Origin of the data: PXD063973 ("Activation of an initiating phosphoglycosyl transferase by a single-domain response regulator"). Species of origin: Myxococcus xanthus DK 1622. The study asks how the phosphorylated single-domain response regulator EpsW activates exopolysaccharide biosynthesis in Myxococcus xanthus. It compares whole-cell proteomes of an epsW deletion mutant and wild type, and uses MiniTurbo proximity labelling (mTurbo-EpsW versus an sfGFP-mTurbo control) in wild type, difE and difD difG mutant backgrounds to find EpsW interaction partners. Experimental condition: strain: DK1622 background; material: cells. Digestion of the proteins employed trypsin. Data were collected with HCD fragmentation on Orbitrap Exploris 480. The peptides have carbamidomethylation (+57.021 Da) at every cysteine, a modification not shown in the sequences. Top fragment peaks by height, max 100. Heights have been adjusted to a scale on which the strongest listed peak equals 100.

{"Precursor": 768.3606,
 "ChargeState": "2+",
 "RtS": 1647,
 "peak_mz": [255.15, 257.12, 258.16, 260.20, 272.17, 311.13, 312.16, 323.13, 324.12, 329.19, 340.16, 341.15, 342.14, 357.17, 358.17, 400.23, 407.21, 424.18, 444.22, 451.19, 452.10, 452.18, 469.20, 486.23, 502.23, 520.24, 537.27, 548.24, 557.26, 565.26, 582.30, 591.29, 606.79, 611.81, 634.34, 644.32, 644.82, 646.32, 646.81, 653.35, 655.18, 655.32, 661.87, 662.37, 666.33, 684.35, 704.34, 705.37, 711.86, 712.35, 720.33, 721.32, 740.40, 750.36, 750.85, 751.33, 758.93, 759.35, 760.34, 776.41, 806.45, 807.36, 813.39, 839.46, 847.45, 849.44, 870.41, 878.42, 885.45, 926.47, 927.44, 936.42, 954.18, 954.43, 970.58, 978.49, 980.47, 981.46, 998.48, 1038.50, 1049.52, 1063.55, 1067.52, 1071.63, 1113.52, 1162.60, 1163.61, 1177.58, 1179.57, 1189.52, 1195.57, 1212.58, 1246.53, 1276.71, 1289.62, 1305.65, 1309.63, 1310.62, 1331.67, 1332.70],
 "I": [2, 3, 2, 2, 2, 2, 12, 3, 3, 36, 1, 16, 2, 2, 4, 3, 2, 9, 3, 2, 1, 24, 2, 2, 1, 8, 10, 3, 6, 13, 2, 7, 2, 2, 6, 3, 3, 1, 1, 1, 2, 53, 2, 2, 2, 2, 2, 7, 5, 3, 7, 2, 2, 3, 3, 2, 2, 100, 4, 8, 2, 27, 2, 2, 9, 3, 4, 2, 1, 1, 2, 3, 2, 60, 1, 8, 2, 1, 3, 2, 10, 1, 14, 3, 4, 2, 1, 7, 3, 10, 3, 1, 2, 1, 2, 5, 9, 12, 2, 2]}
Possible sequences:
  QPDQIFSEFDGPR 99%
Theoretical neutral mass: 1534.7052 Da; Precursor error: +0.9 ppm; Matched intensity: 54%; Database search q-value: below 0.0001; Neutral mass: 1534.707 Da; Residues the ladder does not order: P12-R13
Assigned peaks: 272.17 y2, 329.19 y3, 444.22 y4, 591.29 y5, 720.33 y6, 807.36 y7, 954.43 y8, 1067.52 y9, 1195.57 y10, 1310.62 y11, 704.34 y12^2, 341.15 b3, 469.20 b4, 255.15 y2-17, 936.42 y8-18, 323.13 b3-18, 324.12 b3-17, 451.19 b4-18, 452.18 b4-17, 565.26 b5-17, 1189.52 b10-18, 1246.53 b11-18, 759.35 p-18^2, 357.17 internal-DQI